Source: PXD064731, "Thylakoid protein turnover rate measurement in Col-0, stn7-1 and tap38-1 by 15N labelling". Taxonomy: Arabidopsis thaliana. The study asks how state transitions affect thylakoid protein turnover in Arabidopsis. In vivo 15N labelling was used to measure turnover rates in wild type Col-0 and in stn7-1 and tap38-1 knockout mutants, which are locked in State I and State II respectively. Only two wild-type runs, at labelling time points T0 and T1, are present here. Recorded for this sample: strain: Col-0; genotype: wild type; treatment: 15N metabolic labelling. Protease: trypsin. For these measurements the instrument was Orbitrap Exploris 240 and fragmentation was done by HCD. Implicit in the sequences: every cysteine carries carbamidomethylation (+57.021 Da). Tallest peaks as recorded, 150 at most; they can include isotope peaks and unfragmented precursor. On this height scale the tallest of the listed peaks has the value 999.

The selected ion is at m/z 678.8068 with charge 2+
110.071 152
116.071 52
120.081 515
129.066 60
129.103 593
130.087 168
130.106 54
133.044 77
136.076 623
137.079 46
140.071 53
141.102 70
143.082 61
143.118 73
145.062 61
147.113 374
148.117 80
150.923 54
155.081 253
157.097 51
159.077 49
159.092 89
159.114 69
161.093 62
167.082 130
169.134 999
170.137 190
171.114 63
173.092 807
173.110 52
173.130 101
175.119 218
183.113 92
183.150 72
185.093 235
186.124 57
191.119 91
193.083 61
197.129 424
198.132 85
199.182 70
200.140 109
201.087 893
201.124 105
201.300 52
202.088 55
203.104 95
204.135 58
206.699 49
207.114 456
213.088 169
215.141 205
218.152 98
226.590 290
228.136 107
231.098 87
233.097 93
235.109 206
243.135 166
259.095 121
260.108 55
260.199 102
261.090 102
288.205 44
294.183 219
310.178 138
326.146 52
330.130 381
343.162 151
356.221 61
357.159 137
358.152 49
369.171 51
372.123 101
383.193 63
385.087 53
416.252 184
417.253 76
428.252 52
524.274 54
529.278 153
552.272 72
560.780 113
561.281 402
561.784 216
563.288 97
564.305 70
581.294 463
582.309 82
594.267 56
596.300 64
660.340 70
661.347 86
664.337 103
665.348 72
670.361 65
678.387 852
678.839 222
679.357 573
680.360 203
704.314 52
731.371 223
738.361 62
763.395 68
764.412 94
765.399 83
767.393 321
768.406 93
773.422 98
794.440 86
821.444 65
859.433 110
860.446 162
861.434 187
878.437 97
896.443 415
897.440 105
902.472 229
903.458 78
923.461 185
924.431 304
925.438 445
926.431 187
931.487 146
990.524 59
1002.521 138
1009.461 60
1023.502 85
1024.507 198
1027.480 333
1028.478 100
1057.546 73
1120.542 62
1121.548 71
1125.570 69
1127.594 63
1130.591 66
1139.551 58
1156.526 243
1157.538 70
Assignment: AEEMESVGTEFK
Match confidence: high, 99%
PTMs: none
Elemental formula: C57H89N13O23S
Precursor error: +5.6 ppm
Bond coverage: 8 of 11
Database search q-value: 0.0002
Order not fixed by the main ion series: A1-E2, S6-V7, T9-E10
Ions assigned: b2 (201.087), a2 (173.092), y1-H2O (129.103), Imm-F (120.081), y5 (581.294), y8 (896.443), b3 (330.130), y1 (147.113), y9 (1027.480), y7 (767.393), y10 (1156.526), y2 (294.183), y1-NH3 (130.087), y8 isotope (897.440), y9 isotope (1028.478), y5-H2O (563.288), y8-H2O (878.437), y1 isotope (148.117), y10 isotope (1157.538), y9-H2O (1009.461), b2 isotope (202.088), y1-H2O isotope (130.106), y4 (524.274)
Looks chimeric with: ELLASLPDESKR, 2+, precursor 679.38. Ions: y1 (175.119), b2 (243.135), b3 (356.221), y6 (731.371), y8 (931.487), y9 (1002.521)